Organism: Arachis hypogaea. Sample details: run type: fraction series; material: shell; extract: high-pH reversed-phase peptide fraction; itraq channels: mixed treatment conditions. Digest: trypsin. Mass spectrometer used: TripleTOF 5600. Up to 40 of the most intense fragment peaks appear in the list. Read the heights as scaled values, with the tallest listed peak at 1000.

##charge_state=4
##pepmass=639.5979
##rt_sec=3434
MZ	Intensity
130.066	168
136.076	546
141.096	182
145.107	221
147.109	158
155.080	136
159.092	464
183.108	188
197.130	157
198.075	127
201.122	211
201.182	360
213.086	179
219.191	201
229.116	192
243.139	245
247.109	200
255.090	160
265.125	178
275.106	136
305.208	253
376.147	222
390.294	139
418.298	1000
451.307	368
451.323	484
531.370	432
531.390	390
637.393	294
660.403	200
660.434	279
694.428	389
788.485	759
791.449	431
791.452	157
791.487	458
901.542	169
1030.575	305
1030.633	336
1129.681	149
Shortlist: {"[+304.2054]-LLEQLEVEYETLPGWK[+304.2054]": "99%"}
Modified residues: an iTRAQ 8-plex tag on the N-terminus and an iTRAQ 8-plex tag on K16
Molecular formula: C105[13C]14H187N25[15N]2O34
Error: -20.3 ppm
Backbone bonds with an ion: 10 of 15
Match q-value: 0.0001
Protein match: Adenylosuccinate synthetase, chloroplastic (PURA, A0A444ZJY2)
Organism: Arachis hypogaea
Neutral mass: 2554.362 Da
Peak annotations:
- 136.076: imm(Y)
- 159.092: imm(W)
- 243.139: int LE
- 390.294: a1
- 418.298: b1
- 451.323: y1
- 531.390: b2
- 637.393: y2
- 660.434: b3
- 694.428: y3
- 788.485: b4
- 791.487: y4
- 1030.633: b6
- 1129.681: b7